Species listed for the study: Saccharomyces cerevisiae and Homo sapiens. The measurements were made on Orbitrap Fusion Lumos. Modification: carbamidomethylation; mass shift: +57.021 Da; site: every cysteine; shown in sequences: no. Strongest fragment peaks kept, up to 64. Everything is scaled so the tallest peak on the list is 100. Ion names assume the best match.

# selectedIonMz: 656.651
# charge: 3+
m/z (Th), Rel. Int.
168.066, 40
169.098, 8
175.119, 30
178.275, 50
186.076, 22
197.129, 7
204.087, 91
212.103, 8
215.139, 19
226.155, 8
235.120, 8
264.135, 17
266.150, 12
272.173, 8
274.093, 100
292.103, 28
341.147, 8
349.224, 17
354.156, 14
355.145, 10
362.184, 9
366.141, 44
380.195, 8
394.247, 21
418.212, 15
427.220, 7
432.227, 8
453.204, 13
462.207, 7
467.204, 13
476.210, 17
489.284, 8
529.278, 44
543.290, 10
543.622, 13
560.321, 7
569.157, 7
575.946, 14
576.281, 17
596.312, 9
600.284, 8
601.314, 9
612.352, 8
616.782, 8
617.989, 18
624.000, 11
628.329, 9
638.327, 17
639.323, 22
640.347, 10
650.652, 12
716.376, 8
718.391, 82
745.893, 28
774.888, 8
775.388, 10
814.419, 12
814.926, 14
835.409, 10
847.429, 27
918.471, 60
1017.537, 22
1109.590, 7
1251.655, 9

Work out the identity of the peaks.
y1 +R at 175.119 | y6 at 718.391 | y7 +E at 847.429 | y8 +A at 918.471 | y9 +V at 1017.537 | y11 +PH at 1251.655 | y15^3+ at 575.946 | b3 +EIH at 380.195 | b8^2+ at 476.210 | y3-NH3 at 418.212 | y14-H3PO4^2+ at 745.893 | y15-H3PO4^2+ at 814.419 | b3-H2O at 362.184 | b7-H3PO4 at 716.376 | b8-H3PO4^2+ at 427.220 | b8-H2O^2+ at 467.204 | b11-H2O^2+ at 616.782 | a2 at 215.139 | p-H3PO4^3+ at 624.000 | p-H2O^3+ at 650.652 | y15^3+ iso1 at 576.281 | y15-H3PO4^2+ iso1 at 814.926

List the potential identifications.
EIHGS[Phospho]LPHVAEPSVPYR (99%)